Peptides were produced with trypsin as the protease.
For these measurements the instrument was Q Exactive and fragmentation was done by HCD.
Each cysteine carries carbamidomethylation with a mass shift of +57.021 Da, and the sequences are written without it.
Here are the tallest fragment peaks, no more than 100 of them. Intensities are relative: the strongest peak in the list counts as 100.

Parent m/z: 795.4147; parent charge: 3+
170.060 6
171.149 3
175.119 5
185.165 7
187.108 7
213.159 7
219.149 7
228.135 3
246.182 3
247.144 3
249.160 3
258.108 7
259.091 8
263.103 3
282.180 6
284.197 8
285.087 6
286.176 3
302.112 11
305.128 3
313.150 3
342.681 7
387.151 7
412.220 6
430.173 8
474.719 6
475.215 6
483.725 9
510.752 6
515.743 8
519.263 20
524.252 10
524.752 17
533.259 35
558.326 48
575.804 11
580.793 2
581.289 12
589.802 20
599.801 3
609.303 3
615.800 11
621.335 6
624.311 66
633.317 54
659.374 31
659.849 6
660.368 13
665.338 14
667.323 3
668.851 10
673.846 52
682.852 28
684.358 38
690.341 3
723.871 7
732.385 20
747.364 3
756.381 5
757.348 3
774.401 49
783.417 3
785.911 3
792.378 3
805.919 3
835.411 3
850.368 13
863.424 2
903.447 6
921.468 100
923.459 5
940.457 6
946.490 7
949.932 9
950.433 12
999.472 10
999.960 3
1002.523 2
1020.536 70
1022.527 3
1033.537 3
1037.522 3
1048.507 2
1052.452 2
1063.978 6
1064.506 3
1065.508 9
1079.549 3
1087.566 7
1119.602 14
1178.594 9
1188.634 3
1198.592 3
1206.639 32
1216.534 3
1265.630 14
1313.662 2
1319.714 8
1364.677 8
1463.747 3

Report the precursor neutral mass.
Result 2383.222 Da; calc: (m/z − 1.00728) × 3.

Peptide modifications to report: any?
The answer is no.

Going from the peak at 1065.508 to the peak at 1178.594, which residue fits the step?
The match is leucine or isoleucine (L/I): gap 113.086, residue mass 113.084.

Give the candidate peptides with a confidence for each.
WDQKPHSSVISVVFDTPGSAVK
Confidence in the match: confident, 99%

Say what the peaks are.
921.468 y9
1020.536 y10
624.311 b11-H2O²⁺
633.317 b11²⁺
673.846 b12-H2O²⁺
774.401 y8
558.326 y6
533.259 b9²⁺
1206.639 y12
659.374 y7
682.852 b12²⁺
732.385 b13²⁺
589.802 b10²⁺
524.752 b9-NH3²⁺
1119.602 y11
1265.630 b11
660.368 y13²⁺
581.289 b10-NH3²⁺
302.112 b2
524.252 b9-H2O²⁺
1065.508 b9
1178.594 b10
483.725 b8²⁺
430.173 b3
1319.714 y13
219.149 int. VF-CO
723.871 b13-NH3²⁺
187.108 int. SV
213.159 int. VI
185.165 int. VI-CO
412.220 int. PGSAV
474.719 b8-H2O²⁺
903.447 y9-H2O
475.215 b8-NH3²⁺
621.335 int. PHSSVI
756.381 y8-H2O
263.103 int. FD
247.144 int. VF
805.919 b14²⁺
313.150 int. PGSA
1463.747 b13
1037.522 a9
792.378 b6
246.182 y2
1033.537 y20-NH3²⁺
1188.634 y12-H2O
286.176 int. SVV
863.424 b15²⁺
580.793 b10-H2O²⁺
1002.523 y10-H2O

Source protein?
Vitellogenin domain-containing protein (PSYICH_LOCUS4632, A0A9P0G871), residues 1005 to 1026.

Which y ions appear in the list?
y2, y6, y7, y8, y9, y10, y11, y12 and y13.

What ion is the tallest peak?
You are looking at y9 at m/z 921.468, which corresponds to the last 9 residues (FDTPGSAVK), charge 1+.